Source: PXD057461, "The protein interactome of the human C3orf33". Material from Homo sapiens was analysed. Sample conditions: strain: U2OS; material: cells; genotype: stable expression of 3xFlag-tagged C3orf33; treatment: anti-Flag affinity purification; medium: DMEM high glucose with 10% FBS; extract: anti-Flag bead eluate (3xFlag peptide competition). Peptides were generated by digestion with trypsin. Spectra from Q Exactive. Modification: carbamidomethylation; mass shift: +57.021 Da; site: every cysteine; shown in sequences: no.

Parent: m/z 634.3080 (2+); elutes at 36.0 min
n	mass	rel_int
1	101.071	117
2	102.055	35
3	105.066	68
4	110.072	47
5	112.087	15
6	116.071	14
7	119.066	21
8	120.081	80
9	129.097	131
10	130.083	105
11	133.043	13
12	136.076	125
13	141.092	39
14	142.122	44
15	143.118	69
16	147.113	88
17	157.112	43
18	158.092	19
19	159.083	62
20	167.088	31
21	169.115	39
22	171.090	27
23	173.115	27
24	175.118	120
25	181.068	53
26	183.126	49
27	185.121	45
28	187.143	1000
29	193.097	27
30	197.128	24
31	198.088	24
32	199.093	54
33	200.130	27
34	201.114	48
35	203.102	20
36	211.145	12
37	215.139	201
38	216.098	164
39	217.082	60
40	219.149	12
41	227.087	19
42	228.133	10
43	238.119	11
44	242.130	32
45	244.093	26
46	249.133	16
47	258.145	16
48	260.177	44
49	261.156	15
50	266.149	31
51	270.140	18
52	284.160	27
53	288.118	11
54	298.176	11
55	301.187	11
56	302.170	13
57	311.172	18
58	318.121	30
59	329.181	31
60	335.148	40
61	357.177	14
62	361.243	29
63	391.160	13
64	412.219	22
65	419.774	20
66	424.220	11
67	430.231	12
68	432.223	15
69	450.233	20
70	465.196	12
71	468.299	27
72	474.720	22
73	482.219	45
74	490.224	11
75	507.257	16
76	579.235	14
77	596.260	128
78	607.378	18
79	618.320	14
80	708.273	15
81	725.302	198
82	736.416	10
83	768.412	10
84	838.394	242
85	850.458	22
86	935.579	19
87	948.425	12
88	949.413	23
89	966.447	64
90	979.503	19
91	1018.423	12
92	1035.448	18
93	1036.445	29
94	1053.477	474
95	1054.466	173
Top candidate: TISQLENFCR
ID confidence: firm, 99%
Runners-up: none found
Formula: C53H86N16O18S; Calculated mass: 1266.6027 Da; Mass error: -1.0 ppm; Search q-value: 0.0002; Species: Homo sapiens; Precursor neutral mass: 1266.601 Da
Fragment matches:
* 101.071 = imm. Q
* 102.055 = imm. E
* 112.087 = imm. R-17
* 120.081 = imm. F
* 133.043 = imm. C(cam)
* 158.092 = y1-17
* 175.118 = y1
* 187.143 = a2
* 197.128 = b2-18
* 198.088 = int(SQ-18)
* 215.139 = b2
* 216.098 = int(SQ)
* 244.093 = int(EN)
* 284.160 = b3-18
* 302.170 = b3
* 311.172 = int(ISQ-18)
* 318.121 = y2-17
* 329.181 = int(ISQ)
* 335.148 = y2
* 357.177 = int(LEN)
* 391.160 = int(ENF)
* 412.219 = b4-18
* 430.231 = b4
* 465.196 = y3-17
* 474.720 = y7-18^2
* 482.219 = y3
* 579.235 = y4-17
* 596.260 = y4
* 708.273 = y5-17
* 725.302 = y5
* 838.394 = y6
* 948.425 = y7-18
* 949.413 = y7-17
* 966.447 = y7
* 1036.445 = y8-17
* 1053.477 = y8